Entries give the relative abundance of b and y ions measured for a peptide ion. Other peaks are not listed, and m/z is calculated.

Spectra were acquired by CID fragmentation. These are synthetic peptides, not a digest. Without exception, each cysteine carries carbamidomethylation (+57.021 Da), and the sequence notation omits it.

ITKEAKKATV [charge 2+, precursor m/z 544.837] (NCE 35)
215.139 70 b(2)
219.134 50 y(2)
343.234 60 b(3)
400.255 30 b(7)(2+)
418.266 240 y(4)
435.774 50 b(8)(2+)
437.771 909 y(8)(2+)
472.277 250 b(4)
486.298 999 b(9)(2+)
488.295 639 y(9)(2+)
617.398 130 y(6)
671.409 120 b(6)
746.441 390 y(7)
799.504 140 b(7)
870.541 60 b(8)
874.536 170 y(8)
975.583 20 y(9)

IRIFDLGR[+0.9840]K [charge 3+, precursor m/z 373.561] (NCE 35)
147.113 20 y(1)
181.113 10 y(3)(2+)
237.655 240 y(4)(2+)
265.676 60 b(4)(2+)
270.192 60 b(2)
295.169 80 y(5)(2+)
304.198 30 y(2)
323.190 519 b(5)(2+)
361.219 999 y(3)
379.732 90 b(6)(2+)
383.277 50 b(3)
425.245 30 y(7)(2+)
474.303 240 y(4)
486.785 10 b(8)(2+)
503.296 60 y(8)(2+)
530.345 80 b(4)
589.330 110 y(5)
645.372 400 b(5)
758.456 10 b(6)

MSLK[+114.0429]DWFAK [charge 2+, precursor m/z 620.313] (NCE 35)
218.150 90 y(2)
219.080 170 b(2)
332.164 30 b(3)
365.218 170 y(3)
454.735 110 y(6)(2+)
511.742 999 b(7)(2+)
547.260 20 b(8)(2+)
551.298 509 y(4)
554.793 480 y(8)(2+)
574.302 300 b(4)
666.325 589 y(5)
689.329 240 b(5)
875.408 130 b(6)
908.462 450 y(6)
1021.547 180 y(7)
1022.476 230 b(7)
1093.514 180 b(8)
1108.579 150 y(8)

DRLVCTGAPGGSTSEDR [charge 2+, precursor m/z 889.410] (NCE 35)
290.146 30 y(2)
484.288 20 b(4)
517.231 20 y(11)(2+)
644.318 10 b(5)
647.770 20 y(13)(2+)
745.366 10 b(6)
751.322 10 y(7)
802.388 20 b(7)
831.897 999 y(16)(2+)
873.425 110 b(8)
905.396 120 y(9)
976.433 20 y(10)
1027.499 10 b(10)
1033.454 60 y(11)
1084.520 10 b(11)
1134.502 40 y(12)
1272.600 10 b(13)
1294.533 50 y(13)
1393.601 20 y(14)
1488.675 120 b(15)
1506.685 30 y(15)
1603.702 140 b(16)

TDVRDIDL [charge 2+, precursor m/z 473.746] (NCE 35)
217.082 210 b(2)
247.129 679 y(2)
316.150 150 b(3)
350.685 70 b(6)(2+)
360.213 220 y(3)
365.708 140 y(6)(2+)
408.198 979 b(7)(2+)
423.222 170 y(7)(2+)
587.278 110 b(5)
631.341 290 y(5)
700.362 999 b(6)
730.409 310 y(6)
815.389 879 b(7)